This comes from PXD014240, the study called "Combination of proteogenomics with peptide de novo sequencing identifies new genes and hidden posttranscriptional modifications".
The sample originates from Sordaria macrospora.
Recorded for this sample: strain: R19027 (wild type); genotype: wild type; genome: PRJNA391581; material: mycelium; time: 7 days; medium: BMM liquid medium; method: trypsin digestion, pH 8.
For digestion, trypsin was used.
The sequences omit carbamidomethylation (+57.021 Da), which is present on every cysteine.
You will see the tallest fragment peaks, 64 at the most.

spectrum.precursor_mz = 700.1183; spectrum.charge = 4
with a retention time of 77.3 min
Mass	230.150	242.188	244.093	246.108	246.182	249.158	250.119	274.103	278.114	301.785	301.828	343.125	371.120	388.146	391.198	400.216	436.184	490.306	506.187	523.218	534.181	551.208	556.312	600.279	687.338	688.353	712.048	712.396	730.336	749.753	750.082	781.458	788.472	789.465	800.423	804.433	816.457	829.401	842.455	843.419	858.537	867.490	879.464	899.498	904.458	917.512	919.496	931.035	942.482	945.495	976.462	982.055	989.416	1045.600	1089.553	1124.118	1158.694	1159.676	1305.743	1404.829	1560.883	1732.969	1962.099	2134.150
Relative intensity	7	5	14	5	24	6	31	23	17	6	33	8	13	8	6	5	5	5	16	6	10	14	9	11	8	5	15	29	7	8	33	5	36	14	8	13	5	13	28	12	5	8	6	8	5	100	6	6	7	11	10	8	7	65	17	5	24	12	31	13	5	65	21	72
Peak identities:
917.512 → y8
2134.150 → y20
1732.969 → y16
1045.600 → y9
788.472 → y7
250.119 → internal NY-CO
1305.743 → y11
1158.694 → y10
246.182 → y2
274.103 → b3
1962.099 → y18
278.114 → internal NY
712.048 → y20+++
244.093 → internal EN
551.208 → b5
1404.829 → y12
371.120 → b4-NH3
534.181 → b5-NH3
388.146 → b4
899.498 → y8-H2O
749.753 → y21+++
230.150 → internal TK
523.218 → a5
931.035 → y17++
391.198 → internal NYI
246.108 → a3
1124.118 → y21++
490.306 → y4
242.188 → internal LK
ID: SGENYIGDTKGDGVVFLKEGIQMIVK 99%
Modifications: none | Elemental formula: C124H201N31O40S | Monoisotopic mass: 2796.4368 Da | Error: +2.6 ppm | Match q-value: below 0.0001 | Protein match: Uncharacterized protein (SMACR_05066, A0A8S8ZZA4) | Species: Sordaria macrospora | Order not fixed by the main ion series: S1-E3, G7-D8, G11-V14, G20-Q22, M23-I24, V25-K26